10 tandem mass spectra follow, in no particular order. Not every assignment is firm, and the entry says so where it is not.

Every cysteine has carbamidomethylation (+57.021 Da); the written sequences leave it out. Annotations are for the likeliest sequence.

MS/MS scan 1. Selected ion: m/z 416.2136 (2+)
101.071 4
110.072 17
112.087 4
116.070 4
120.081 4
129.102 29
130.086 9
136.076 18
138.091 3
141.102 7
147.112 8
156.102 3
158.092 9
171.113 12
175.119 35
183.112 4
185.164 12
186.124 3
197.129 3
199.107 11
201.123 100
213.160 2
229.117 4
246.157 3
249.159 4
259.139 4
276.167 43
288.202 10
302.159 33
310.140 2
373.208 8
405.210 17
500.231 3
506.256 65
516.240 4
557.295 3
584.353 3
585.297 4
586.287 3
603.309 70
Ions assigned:
175.119,y1
276.167,y2
405.210,y3
506.256,y4
603.309,y5
302.159,y5²⁺
229.117,b2
158.092,y1-NH3
259.139,y2-NH3
585.297,y5-H2O
586.287,y5-NH3
201.123,a2
171.113,int(PT-CO)
199.107,int(PT)
112.087,Imm-R-NH3
Peptide matches: {"DLPTETR": "99%"}

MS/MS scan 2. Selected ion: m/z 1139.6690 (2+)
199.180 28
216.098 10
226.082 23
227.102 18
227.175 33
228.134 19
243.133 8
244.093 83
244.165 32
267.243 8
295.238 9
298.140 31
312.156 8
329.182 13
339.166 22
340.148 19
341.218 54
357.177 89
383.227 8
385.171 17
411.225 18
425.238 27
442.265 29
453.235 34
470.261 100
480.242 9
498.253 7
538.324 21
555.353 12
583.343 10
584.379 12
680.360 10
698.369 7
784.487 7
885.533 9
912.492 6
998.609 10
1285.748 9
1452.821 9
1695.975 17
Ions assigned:
244.165,y2
584.379,y5
784.487,y7
885.533,y8
998.609,y9
1285.748,y12
1695.975,y16
227.175,b2
341.218,b3
470.261,b4
583.343,b5
453.235,b4-NH3
199.180,a2
442.265,a4
298.140,int(PEA)
339.166,int(LNE-H2O)
357.177,int(LNE)
411.225,int(IPEA)
498.253,int(PEALS)
Peptide matches: {"LLNEIPEALSSLLTSILNLPK": "99%"}

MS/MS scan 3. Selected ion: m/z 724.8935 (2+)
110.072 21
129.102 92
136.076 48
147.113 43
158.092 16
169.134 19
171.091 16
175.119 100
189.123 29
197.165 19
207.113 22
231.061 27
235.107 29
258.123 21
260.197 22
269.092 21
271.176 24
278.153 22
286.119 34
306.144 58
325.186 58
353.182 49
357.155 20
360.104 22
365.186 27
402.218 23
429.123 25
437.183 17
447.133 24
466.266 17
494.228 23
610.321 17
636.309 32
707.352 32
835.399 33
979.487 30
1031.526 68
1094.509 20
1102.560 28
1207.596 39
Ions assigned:
175.119,y1
979.487,y8
1094.509,y9
1207.596,y10
158.092,y1-NH3
136.076,Imm-Y
Peptide matches: {"KILDYENGEIVR": "90%"}

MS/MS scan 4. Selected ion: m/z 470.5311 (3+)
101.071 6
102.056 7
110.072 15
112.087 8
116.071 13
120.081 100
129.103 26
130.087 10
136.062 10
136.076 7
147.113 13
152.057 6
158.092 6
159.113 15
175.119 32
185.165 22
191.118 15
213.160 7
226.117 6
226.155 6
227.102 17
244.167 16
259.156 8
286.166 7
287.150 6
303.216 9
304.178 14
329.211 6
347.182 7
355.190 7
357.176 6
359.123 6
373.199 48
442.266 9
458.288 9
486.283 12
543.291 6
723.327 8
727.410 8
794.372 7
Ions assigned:
175.119,y1
303.216,y2
355.190,y6²⁺
158.092,y1-NH3
112.087,Imm-R-NH3
120.081,Imm-F
Peptide matches: {"S(ph)VSDTMSGFDKR": "40%", "SVS(ph)DTMSGFDKR": "25%", "SVSDT(ph)MSGFDKR": "15%", "SVSDTMS(ph)GFDKR": "10%"}
Too few site-determining ions to place the modification firmly.

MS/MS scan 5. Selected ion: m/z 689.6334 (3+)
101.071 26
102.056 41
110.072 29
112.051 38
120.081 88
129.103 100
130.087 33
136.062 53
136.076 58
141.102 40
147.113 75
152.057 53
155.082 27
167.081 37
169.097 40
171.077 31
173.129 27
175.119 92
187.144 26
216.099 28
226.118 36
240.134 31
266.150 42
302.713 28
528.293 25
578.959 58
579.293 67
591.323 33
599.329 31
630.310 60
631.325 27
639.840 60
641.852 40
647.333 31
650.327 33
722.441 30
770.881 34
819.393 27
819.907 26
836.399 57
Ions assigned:
147.113,y1
836.399,y8
129.103,y1-H2O
130.087,y1-NH3
169.097,b2-H3PO4
102.056,Imm-E
120.081,Imm-F
Peptide matches: {"VS(ph)SAFNESDTLGSDESTLK": "35%", "VSSAFNES(ph)DTLGSDESTLK": "10%", "VSSAFNESDT(ph)LGSDESTLK": "5%", "VSS(ph)AFNESDTLGSDESTLK": "5%"}
Too few site-determining ions to place the modification firmly.

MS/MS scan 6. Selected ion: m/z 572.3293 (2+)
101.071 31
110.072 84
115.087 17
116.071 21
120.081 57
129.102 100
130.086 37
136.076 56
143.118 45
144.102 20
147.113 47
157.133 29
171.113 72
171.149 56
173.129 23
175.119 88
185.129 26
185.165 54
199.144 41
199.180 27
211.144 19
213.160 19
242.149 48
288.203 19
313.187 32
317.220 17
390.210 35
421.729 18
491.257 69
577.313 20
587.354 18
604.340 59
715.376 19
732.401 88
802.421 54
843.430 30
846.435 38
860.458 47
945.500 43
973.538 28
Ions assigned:
175.119,y1
390.210,y4
491.257,y5
604.340,y6
732.401,y7
860.458,y8
973.538,y9
171.113,b2
715.376,y7-NH3
843.430,y8-NH3
421.729,y8-H2O²⁺
143.118,a2
313.187,int(ALQ)
101.071,Imm-Q
Peptide matches: {"VALQQLTGTGR": "99%"}

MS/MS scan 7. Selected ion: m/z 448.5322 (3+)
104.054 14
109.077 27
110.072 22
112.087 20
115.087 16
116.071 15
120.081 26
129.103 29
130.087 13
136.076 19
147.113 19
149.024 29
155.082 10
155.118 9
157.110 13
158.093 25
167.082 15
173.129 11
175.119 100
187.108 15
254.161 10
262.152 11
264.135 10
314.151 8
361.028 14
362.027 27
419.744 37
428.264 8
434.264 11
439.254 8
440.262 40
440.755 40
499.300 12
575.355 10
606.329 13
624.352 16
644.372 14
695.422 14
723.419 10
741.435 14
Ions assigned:
175.119,y1
499.300,y4
157.110,y1-H2O
158.093,y1-NH3
173.129,a2
104.054,Imm-M
112.087,Imm-R-NH3
Peptide matches: {"LSTMMS(ph)NPNLR": "50%", "LS(ph)TMMSNPNLR": "5%"}
Too few site-determining ions to place the modification firmly.

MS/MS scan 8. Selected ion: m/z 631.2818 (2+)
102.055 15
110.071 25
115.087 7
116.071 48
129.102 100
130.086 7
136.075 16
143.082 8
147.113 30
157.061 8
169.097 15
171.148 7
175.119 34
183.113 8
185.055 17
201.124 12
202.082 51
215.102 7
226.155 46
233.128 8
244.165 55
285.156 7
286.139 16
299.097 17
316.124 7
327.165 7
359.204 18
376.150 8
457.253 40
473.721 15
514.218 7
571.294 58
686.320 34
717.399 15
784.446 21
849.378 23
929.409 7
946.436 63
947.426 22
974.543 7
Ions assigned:
175.119,y1
457.253,y4
571.294,y5
686.320,y6
849.378,y7
946.436,y8
473.721,y8²⁺
202.082,b2
316.124,b3
929.409,y8-NH3
185.055,b2-NH3
299.097,b3-NH3
169.097,int(PA)
376.150,int(PYD)
136.075,Imm-Y
Peptide matches: {"SNNPYDNPANR": "99%"}

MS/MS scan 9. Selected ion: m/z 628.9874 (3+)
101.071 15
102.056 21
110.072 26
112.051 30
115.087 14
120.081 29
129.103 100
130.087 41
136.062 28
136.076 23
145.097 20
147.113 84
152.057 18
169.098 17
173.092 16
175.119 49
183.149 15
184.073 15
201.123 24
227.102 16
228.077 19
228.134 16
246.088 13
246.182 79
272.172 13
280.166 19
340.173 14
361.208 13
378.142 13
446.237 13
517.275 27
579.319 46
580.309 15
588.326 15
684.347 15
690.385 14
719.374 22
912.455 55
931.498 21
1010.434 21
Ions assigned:
175.119,y1
446.237,y4
517.275,y5
378.142,b3
280.166,b3-H3PO4
690.385,b7-H3PO4
102.056,Imm-E
Peptide matches: {"S(ph)PLAPELPPSSVIASPSR": "85%"}

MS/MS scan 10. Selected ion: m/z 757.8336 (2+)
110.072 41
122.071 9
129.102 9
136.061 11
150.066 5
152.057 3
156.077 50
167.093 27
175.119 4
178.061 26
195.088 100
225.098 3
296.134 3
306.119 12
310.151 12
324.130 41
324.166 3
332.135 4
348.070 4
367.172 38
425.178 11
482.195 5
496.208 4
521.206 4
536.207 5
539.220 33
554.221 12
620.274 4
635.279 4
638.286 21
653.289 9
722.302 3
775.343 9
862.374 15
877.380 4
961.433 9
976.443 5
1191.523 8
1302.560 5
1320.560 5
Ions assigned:
156.077,y1
310.151,y3
367.172,y4
482.195,y5
539.220,y6
638.286,y7
775.343,y8
862.374,y9
961.433,y10
1191.523,y12
1320.560,y13
195.088,b2
324.130,b3
425.178,b4
554.221,b5
653.289,b6
877.380,b8
976.443,b9
1302.560,b13
521.206,y6-H2O
620.274,y7-H2O
306.119,b3-H2O
536.207,b5-H2O
635.279,b6-H2O
722.302,b7-H2O
167.093,a2
296.134,a3
225.098,int(SH)
324.166,int(VSH)
110.072,Imm-H
Peptide matches: {"GHETEVSHVGDGPGH": "99%"}

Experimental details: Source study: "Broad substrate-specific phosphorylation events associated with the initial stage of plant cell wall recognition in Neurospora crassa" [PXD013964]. organism=Neurospora crassa. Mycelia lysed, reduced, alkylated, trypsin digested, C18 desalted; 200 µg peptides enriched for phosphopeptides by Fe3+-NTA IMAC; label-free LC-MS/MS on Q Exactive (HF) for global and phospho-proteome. For digestion, trypsin was used.